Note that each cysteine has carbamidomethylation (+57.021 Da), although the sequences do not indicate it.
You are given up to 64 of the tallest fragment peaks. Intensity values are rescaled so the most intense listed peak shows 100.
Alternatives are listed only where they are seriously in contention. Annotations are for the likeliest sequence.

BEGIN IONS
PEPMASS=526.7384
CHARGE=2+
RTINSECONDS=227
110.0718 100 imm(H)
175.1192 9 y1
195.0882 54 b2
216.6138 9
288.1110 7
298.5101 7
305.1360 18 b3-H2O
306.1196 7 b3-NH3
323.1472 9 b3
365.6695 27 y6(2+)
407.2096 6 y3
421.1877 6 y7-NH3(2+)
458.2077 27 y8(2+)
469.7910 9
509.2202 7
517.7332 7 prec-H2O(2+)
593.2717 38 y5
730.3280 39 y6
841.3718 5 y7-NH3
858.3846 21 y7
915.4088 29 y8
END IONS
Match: HGQHGEMTR (confidence 99%)
Theoretical neutral mass: 1051.4618 Da
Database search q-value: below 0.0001
Source protein: Magnesium transport protein CorA (corA, Q0RSY6)
Residues: 181-189
Taxon: Frankia alni
Neutral mass: 1051.462 Da

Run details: This one is from Frankia alni ACN14a. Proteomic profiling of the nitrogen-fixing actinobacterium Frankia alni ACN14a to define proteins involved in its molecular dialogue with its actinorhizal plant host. The sample: strain: ACN14a. Digested with trypsin. The mass spectrometer was Q Exactive.